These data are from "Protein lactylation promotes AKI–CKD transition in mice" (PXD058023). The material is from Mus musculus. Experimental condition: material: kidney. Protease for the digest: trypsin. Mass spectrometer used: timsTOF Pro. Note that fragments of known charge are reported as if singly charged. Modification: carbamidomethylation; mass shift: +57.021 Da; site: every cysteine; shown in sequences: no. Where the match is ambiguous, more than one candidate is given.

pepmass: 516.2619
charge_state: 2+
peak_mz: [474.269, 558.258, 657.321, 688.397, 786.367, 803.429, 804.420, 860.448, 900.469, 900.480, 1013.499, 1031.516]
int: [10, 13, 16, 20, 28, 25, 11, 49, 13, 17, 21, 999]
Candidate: GNDRK[+86.0368]EAR
Estimated confidence: 0.35
Ions assigned: 657.321 is b5; 786.367 is b6; 860.448 is y6; 1031.516 is p